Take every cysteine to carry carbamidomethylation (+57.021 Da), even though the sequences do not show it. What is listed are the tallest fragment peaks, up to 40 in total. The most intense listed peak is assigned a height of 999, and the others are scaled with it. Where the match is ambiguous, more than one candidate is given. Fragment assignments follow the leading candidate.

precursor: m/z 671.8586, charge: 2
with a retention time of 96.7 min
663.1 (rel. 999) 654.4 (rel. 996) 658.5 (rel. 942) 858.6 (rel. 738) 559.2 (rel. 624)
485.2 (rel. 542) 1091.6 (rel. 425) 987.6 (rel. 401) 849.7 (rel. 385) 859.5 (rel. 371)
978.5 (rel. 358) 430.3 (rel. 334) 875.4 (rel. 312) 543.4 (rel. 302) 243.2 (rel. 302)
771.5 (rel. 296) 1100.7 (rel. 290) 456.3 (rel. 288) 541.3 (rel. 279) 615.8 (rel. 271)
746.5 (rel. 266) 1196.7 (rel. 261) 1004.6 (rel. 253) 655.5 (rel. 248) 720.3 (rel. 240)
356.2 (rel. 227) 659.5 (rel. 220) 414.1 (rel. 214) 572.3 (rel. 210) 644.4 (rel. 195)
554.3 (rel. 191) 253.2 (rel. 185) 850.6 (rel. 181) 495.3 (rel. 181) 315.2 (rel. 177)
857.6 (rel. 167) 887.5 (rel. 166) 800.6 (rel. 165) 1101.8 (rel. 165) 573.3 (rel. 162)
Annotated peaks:
- y4, 456.3
- y5 +S, 543.4
- y6 +D, 658.5
- y7 +I, 771.5
- y8 +S, 858.6
- y9 +E, 987.6
- y10 +L, 1100.7
- b2 +(+26.02)-SE, 243.2
- b3 +L, 356.2
- b4 +E, 485.2
- b5 +S, 572.3
- b7 +ID, 800.6
- b8 +S, 887.5
- b11 +PVI, 1196.7
- b5-H2O, 554.3
- precursor-H2O(2+), 663.1
- y6 M+1, 659.5
- y8 M+1, 859.5
- y10 M+1, 1101.8
Ranking:
1. (+26.02)-SELESIDSPVIK	80%
2. anything else	20%
Observed mass: 1341.703 Da

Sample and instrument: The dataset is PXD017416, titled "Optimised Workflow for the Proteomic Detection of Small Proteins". Taxonomy: Bacillus subtilis subsp. subtilis str. 168. Sample conditions: strain: 168 trp+; material: cells; extract: trypsin digest; method: LTQ Orbitrap Elite, CID. The proteins were cleaved with trypsin. The experiment used CID for fragmentation. Fragment tolerance: 0.5 m/z.